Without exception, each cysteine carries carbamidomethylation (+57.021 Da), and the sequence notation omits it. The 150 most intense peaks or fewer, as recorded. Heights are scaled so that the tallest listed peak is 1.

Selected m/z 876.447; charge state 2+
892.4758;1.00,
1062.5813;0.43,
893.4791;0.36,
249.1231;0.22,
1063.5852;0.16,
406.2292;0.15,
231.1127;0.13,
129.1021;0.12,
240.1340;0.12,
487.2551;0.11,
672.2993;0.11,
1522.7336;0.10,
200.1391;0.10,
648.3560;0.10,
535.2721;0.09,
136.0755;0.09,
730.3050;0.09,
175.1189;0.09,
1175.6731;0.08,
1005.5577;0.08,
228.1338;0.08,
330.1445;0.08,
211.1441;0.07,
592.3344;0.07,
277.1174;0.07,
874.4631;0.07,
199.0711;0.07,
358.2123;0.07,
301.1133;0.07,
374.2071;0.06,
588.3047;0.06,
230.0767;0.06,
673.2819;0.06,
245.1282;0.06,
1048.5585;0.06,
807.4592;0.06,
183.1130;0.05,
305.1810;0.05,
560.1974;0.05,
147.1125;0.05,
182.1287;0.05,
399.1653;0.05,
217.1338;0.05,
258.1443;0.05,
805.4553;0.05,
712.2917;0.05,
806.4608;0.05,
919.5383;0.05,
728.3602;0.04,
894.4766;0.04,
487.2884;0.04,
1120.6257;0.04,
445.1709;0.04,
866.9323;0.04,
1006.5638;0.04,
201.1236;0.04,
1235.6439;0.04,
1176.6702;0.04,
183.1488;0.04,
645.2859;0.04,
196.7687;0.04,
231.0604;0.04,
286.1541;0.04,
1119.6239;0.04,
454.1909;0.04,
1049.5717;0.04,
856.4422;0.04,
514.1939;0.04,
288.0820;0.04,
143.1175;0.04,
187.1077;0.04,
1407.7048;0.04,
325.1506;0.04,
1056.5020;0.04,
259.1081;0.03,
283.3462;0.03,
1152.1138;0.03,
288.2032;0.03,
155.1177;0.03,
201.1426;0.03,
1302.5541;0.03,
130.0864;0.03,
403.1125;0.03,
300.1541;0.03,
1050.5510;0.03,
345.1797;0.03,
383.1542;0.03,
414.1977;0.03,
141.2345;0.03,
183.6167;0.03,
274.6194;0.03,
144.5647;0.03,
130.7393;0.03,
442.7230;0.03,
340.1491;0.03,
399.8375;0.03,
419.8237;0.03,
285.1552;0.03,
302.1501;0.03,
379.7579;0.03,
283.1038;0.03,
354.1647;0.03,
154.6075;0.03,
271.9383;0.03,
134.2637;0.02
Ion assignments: y1-H2O at 129.1021; y1-NH3 at 130.0864; y1 at 147.1125; IP-CO internal at 183.1488; y2-H2O at 200.1391; y2-NH3 at 201.1236; y2-H2O iso1 at 201.1426; IP internal at 211.1441; PF-CO internal at 217.1338; NL internal at 228.1338; DN internal at 230.0767; PF internal at 245.1282; a2 at 249.1231; b2-H2O at 259.1081; b2 at 277.1174; NLG internal at 285.1552; ADN internal at 301.1133; y3 at 305.1810; b3-H2O at 330.1445; IPF internal at 358.2123; y4 at 406.2292; ADNL internal at 414.1977; b4-H2O at 445.1709; PFLE internal at 487.2551; y5 at 535.2721; b5-NH3 at 560.1974; PFLET internal at 588.3047; y6 at 648.3560; b6-H2O at 672.2993; b6-NH3 at 673.2819; b7-NH3 at 730.3050; y8-H2O at 874.4631; y8 at 892.4758; y8 iso1 at 893.4791; y8 iso2 at 894.4766; y9 at 1005.5577; y9 iso1 at 1006.5638; y10 at 1062.5813; y10 iso1 at 1063.5852; y11 at 1175.6731; y11 iso1 at 1176.6702
Candidates: {"EFADNLGIPFLETSAK": "99%"}
Chemical formula: C80H122N18O26 | Calculated monoisotopic mass: 1750.8778 Da | Bonds covered: 10 of 15 | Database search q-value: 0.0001 | Protein: RAB1A, member RAS onco family (rab1aa, A0A8P4GLC8) | Location: 138-153 | Protein's organism: Dicentrarchus labrax | Measured neutral mass: 1750.879 Da | Residues the ladder does not order: E1-F2, A3-N5, P9-F10, S14-A15

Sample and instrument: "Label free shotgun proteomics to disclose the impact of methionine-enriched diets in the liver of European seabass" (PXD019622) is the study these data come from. Sample source (organism): Dicentrarchus labrax. Conditions of this sample: material: liver; time: 85 days of feeding. The enzyme used for digestion was trypsin. Recorded on Q Exactive.